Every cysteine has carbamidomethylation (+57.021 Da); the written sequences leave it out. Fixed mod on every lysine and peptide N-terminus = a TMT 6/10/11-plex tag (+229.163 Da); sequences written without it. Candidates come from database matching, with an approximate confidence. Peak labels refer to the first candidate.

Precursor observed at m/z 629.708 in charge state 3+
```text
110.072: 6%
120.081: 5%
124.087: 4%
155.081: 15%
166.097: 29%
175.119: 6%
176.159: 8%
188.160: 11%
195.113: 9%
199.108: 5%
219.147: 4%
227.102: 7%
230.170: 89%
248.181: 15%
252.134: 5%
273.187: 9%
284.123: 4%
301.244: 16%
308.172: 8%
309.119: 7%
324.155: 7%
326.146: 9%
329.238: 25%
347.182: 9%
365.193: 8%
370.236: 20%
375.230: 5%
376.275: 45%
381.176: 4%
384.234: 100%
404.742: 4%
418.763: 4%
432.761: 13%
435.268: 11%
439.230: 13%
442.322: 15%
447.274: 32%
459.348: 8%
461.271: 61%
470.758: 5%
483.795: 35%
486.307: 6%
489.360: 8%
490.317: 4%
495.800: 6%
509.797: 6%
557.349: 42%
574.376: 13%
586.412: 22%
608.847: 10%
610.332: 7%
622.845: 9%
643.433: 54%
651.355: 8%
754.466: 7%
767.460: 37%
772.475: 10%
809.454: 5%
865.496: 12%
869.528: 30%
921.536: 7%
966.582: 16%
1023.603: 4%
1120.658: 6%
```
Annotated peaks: -
Potential peptides: no peptide assigned

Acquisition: Taxonomy: Mus musculus. Sample details: strain: C57BL/6 background; material: tibialis anterior muscle; health: mixed: healthy and Duchenne muscular dystrophy models; multiplexed genotypes: wild type, mdx, mdx52 (3 mice each); fraction: IEF fraction 64. Proteolysis: trypsin. Tandem mass spectra were obtained on Q Exactive by means of HCD fragmentation.